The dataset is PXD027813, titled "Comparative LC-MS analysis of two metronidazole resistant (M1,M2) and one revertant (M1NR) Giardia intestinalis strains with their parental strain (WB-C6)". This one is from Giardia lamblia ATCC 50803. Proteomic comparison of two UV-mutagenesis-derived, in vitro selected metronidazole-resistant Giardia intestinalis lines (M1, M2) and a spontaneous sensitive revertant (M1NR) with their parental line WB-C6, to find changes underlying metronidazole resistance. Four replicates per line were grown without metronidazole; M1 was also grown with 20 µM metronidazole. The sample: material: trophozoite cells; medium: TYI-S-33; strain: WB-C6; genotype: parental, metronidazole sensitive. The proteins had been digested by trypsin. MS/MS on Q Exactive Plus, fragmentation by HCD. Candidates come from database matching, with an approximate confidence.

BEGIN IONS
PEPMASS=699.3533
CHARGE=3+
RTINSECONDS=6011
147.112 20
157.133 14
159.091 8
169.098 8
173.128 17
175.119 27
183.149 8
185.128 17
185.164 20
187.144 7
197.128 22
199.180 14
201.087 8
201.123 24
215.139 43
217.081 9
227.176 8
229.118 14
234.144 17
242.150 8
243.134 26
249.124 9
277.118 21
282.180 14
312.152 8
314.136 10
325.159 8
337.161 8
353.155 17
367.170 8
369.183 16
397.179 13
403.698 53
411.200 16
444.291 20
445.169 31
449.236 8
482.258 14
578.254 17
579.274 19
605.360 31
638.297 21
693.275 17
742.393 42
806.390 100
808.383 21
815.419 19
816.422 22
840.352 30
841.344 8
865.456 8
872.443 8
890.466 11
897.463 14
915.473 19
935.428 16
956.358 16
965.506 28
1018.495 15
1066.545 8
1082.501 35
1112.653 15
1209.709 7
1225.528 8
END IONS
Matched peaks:
147.112  y1
638.297  y5
806.390  y7
403.698  y7^2+
935.428  y8
1082.501  y9
201.123  b2
915.473  b9
742.393  y7-CH4SO
1018.495  y9-CH4SO
282.180  b3-H2O
482.258  b5-H2O
897.463  b9-H2O
173.128  a2
First choice: LSVAELTNSVFEPANMM(+15.99)VK, 0.50 / LSVAELTNSVFEPANM(+15.99)MVK, 0.40
Too few site-determining ions to place the modification firmly.
Taxon: Giardia intestinalis
Precursor neutral mass: 2095.038 Da